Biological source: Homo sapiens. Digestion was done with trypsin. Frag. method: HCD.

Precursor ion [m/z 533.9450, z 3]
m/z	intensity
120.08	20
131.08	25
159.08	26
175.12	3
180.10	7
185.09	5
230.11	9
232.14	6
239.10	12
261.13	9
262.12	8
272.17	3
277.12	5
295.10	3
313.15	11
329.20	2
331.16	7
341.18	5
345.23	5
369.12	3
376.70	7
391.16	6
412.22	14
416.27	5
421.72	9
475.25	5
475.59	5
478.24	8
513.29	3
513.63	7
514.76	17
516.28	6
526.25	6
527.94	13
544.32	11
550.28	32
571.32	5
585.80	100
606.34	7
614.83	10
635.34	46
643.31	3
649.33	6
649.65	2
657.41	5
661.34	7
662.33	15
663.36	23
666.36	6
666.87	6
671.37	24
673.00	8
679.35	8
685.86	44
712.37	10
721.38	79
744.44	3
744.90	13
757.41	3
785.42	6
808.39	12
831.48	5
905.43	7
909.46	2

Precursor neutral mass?
1598.813 Da, from (m/z − 1.00728) × 3.

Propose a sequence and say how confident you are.
- SAATVAAWGGWGGRPR (99%)

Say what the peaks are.
a2+ at 131.08 | b2+ at 159.08 | y1+ at 175.12 | b3+ at 230.11 | y2+ at 272.17 | b4-H2O+ at 313.15 | b4+ at 331.16 | b5-H2O+ at 412.22 | y8++ at 421.72 | y9++ at 514.76 | prec-H2O+++ at 527.94 | y10++ at 550.28 | y11++ at 585.80 | y12++ at 635.34 | y13++ at 685.86 | y14-H2O++ at 712.37 | y14++ at 721.38 | y7+ at 785.42

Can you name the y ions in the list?
y1, y2, y7, y8, y9, y10, y11, y12, y13 and y14.

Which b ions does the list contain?
b2, b3 and b4.

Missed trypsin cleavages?
Missed sites: 0.

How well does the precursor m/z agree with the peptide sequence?
The deviation from the calculated m/z of 533.9428 is +4.1 ppm.